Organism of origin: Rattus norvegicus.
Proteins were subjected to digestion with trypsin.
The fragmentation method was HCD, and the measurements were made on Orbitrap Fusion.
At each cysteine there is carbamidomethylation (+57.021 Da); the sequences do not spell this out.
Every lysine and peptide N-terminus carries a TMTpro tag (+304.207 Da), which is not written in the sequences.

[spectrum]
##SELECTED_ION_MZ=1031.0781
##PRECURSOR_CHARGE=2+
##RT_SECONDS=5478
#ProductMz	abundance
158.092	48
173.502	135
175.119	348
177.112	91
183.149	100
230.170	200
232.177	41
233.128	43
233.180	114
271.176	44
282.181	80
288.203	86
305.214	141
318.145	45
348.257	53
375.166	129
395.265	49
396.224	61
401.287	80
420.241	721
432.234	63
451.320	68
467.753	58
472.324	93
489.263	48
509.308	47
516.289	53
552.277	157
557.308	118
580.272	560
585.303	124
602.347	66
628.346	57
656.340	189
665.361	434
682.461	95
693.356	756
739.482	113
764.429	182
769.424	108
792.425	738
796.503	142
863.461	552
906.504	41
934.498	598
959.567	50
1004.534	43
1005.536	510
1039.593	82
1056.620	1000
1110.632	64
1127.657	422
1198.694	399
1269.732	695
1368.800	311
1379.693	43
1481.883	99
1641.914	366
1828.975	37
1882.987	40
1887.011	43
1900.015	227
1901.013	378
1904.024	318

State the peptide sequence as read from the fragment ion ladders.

With m/z 1031.0781 and charge 2+, the precursor has a neutral mass of 2060.142 Da.

Reading the y ions from the C-terminus, with water plus a proton (19.018) as the start:
y1 175.119: +156.101 = R
y2 288.203: +113.084 = L/I
y3 401.287: +113.084 = L/I
y4 472.324: +71.037 = A
y6 682.461: +210.137 = a gap (could be L/I + P, in either order)
y7 739.482: +57.021 = G
y8 796.503: +57.021 = G
y9 959.567: +163.064 = Y
y10 1056.620: +97.053 = P
y11 1127.657: +71.037 = A
y12 1198.694: +71.037 = A
y13 1269.732: +71.038 = A
y14 1368.800: +99.068 = V
y15 1481.883: +113.083 = L/I
y16 1641.914: +160.031 = C(+57.02)
Final y -> MH+: 419.23 = D with the terminal +304.21

b ladder (N-terminus first), start = proton (1.007):
b1 420.241: +419.234 = D with the terminal +304.21
b2 580.272: +160.031 = C(+57.02)
b3 693.356: +113.084 = L/I
b4 792.425: +99.069 = V
b5 863.461: +71.036 = A
b6 934.498: +71.037 = A
b7 1005.536: +71.038 = A
b ion 1379.693: +374.157 = a gap, left open

Result: DCLVAAAPYGG{210.137}ALLR, incomplete where a mass is shown. L stands for leucine or isoleucine, which have the same mass.

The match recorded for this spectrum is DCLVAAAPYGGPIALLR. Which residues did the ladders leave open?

Gap 210.137 -> PI (210.137)
Whole peptide: calculated 2060.141 Da, measured 2060.142.

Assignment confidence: 0.99
Peak annotations: y1-17 at 158.09 | y1 at 175.12 | y2-17 at 271.18 | internal PIA at 282.18 | y2 at 288.20 | cleaved tag at 305.21 | internal PYG at 318.15 | internal PYGG at 375.17 | internal PIAL at 395.27 | y3 at 401.29 | b1 at 420.24 | y4 at 472.32 | a2 at 552.28 | b2 at 580.27 | internal PYGGPI at 585.30 | a3 at 665.36 | y6 at 682.46 | b3 at 693.36 | y7 at 739.48 | a4 at 764.43 | b4 at 792.43 | y8 at 796.50 | b5 at 863.46 | a6 at 906.50 | b6 at 934.50 | y9 at 959.57 | b7 at 1005.54 | y10-17 at 1039.59 | y10 at 1056.62 | y11-17 at 1110.63 | y11 at 1127.66 | y12 at 1198.69 | y13 at 1269.73 | y14 at 1368.80 | b11 at 1379.69 | y15 at 1481.88 | y16 at 1641.91